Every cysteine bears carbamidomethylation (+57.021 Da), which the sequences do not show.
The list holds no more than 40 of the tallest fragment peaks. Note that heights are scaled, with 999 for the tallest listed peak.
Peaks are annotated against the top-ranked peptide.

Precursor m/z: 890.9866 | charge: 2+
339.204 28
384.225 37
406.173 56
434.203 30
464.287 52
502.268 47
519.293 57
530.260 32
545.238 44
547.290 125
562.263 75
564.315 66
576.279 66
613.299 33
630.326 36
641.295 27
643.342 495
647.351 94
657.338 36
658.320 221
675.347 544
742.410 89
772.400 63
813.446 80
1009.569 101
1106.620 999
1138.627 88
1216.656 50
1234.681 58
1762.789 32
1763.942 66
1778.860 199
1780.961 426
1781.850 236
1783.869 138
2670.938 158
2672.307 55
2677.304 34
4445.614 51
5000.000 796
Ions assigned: 643.342: y7 | 742.410: y8 +V | 813.446: y9 +A | 1009.569: y11 +PV | 1106.620: y12 +P | 1234.681: y13 +Q | 384.225: b4 | 547.290: b5 +Y | 675.347: b6 +Q | 772.400: b7 +P | 1138.627: b11 | 530.260: b5-NH3 | 657.338: b6-H2O | 658.320: b6-NH3 | 519.293: a5 | 647.351: a6 | 1780.961: p | 406.173: int. NYQ | 464.287: int. PPVAV
Putative IDs:
1. VGINYQPPVAVPGGDVAK - 0.90
Mods: none
Chemical formula: C81H129N21O24
Intensity explained: 62%
Bonds covered: 7 of 17
Measured neutral mass: 1779.959 Da
Residues whose order the peaks leave open: V1-N4, P8-V9, P12-K18

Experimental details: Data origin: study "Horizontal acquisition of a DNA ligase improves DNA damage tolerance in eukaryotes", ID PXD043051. Species of origin: Adineta vaga. Recorded for this sample: material: whole animal soluble protein extract. Proteolysis was carried out with trypsin. The measurements were made on timsTOF Pro.